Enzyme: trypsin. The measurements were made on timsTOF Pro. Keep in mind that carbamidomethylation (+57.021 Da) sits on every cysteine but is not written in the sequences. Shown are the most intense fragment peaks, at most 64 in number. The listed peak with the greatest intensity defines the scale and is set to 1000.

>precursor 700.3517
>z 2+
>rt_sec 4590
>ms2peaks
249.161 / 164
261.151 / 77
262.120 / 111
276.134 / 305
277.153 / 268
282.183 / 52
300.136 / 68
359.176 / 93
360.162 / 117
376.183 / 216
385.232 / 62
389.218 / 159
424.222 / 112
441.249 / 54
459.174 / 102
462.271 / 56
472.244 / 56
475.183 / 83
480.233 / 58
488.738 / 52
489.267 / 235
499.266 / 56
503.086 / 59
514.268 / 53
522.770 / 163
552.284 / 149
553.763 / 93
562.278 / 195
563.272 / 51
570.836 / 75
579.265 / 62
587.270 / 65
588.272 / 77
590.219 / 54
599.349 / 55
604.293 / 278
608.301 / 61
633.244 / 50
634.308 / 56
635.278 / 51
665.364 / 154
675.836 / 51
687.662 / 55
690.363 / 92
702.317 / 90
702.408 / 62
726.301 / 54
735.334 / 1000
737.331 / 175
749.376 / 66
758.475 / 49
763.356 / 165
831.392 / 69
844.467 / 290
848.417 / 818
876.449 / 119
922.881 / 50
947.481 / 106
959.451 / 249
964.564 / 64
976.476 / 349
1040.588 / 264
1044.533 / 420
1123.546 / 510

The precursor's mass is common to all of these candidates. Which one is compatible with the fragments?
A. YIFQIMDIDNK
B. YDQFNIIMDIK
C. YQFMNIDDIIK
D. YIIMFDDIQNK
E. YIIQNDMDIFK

A.

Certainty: 99%
Assigned peaks: {"a2": 249.16, "y2": 261.15, "internal FQ": 276.13, "b2": 277.15, "y3": 376.18, "internal IFQ": 389.22, "b3": 424.22, "y4-NH3": 472.24, "internal MDID": 475.18, "y8-NH3++": 480.23, "y8++": 488.74, "y4": 489.27, "b4": 552.28, "y9-NH3++": 553.76, "y9++": 562.28, "y5-NH3": 587.27, "y5": 604.29, "b5": 665.36, "y6": 735.33, "y7-NH3": 831.39, "y7": 848.42, "y8-NH3": 959.45, "y8": 976.48, "y9": 1123.55}